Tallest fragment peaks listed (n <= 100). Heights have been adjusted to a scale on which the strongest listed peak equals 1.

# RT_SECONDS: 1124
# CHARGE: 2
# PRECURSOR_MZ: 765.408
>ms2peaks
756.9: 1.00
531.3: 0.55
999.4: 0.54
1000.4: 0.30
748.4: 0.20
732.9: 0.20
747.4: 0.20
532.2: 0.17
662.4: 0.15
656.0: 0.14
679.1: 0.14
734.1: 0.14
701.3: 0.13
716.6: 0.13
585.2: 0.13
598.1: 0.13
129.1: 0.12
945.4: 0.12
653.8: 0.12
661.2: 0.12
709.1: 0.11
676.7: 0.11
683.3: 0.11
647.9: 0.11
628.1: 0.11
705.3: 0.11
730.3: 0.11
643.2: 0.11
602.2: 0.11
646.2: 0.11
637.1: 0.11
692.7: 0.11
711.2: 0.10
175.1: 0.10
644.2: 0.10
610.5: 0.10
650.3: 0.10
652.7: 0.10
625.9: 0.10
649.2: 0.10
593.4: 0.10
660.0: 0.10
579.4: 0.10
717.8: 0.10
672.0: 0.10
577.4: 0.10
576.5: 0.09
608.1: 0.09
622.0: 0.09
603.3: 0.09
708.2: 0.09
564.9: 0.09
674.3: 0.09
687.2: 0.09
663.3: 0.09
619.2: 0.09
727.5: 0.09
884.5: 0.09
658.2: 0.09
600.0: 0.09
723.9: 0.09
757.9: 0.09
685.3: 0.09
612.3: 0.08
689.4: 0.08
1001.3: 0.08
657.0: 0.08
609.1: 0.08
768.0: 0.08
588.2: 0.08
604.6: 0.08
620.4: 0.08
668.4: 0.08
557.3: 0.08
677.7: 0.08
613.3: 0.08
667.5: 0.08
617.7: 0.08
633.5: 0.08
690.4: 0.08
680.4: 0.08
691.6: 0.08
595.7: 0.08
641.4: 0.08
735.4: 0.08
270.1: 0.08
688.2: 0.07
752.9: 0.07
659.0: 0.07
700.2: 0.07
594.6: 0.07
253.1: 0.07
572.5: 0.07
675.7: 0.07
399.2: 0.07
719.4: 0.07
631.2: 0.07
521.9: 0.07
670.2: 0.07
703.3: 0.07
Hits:
- IREGESVIDKNNR (fairly high)
Modifications: none | Chemical formula: C62H108N22O23 | Calculated monoisotopic mass: 1528.7958 Da | Matched intensity: 20% | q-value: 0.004 | Protein: Uncharacterized protein (A0A913XQA7) | Protein positions: 1396-1408 | Taxon: Exaiptasia diaphana | Stretches of unproven order: I1-R2, G4-E5, S6-I8, K10-N12
Peak annotations: 175.1 -> y1, 253.1 -> b2-NH3, 270.1 -> b2, 399.2 -> b3, 531.3 -> y4, 532.2 -> y4 iso1, 585.2 -> b5, 646.2 -> y5, 884.5 -> b8, 945.4 -> y8, 999.4 -> b9, 1000.4 -> b9 iso1

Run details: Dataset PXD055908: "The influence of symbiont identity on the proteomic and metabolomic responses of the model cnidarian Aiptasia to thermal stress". The sample under study is from Exaiptasia diaphana. Sample details: material: host tissue fraction (symbionts removed). The digest was prepared with trypsin. Which instrument and fragmentation? Orbitrap Fusion Lumos and HCD. Fragment m/z values are accurate only to about 0.5.